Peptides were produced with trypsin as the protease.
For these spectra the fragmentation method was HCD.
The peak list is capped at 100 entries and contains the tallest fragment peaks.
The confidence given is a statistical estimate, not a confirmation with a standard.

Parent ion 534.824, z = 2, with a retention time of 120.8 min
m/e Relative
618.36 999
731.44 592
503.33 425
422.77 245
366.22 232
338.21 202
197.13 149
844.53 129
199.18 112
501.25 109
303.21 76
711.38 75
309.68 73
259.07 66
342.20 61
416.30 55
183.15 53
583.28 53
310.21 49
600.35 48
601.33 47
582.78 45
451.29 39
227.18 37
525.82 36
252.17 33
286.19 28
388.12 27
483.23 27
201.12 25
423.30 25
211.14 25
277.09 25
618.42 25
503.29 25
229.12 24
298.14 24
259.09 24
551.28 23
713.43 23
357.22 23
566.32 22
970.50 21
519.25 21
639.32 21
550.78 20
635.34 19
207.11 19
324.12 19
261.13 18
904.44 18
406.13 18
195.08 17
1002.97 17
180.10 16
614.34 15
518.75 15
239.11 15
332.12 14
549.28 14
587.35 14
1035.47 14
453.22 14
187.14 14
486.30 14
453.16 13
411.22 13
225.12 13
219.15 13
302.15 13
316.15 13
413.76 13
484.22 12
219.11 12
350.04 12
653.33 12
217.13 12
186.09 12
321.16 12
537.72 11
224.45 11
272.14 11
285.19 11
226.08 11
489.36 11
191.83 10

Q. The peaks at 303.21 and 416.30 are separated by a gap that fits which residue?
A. Between the peaks lies a gap of 113.09, matching leucine or isoleucine (L/I), for which the residue mass is 113.08.

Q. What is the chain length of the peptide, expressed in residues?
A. Its length is 9 residues.

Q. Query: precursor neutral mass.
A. Multiplying (m/z − 1.00728) by 2 gives a neutral mass of 1067.633 Da.

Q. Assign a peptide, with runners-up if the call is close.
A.
1. (-17.03)-QILLDSIKR [near certain]

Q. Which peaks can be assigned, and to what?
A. {"y2": 303.21, "y3": 416.30, "y4": 503.33, "y4++": 252.17, "y5": 618.36, "y5++": 309.68, "y6": 731.44, "y6++": 366.22, "y7": 844.53, "y7++": 422.77, "b2": 225.12, "b3": 338.21, "b4": 451.29, "b5": 566.32, "y2-NH3": 286.19, "y4-NH3": 486.30, "y5-H2O": 600.35, "y5-NH3": 601.33, "y6-H2O": 713.43, "y6-H2O++": 357.22, "y7-H2O++": 413.76, "b2-H2O": 207.11, "b6-H2O": 635.34, "a2": 197.13, "a3": 310.21, "a4": 423.30, "prec-H2O++": 525.82, "internal-IL-CO": 199.18, "internal-SI": 201.12, "internal-IL": 227.18, "internal-LD": 229.12, "internal-LDS-H2O": 298.14, "internal-LDS": 316.15, "internal-LLD": 342.20}

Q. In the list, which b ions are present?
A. b2, b3, b4 and b5.

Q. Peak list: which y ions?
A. y2, y3, y4, y5, y6 and y7.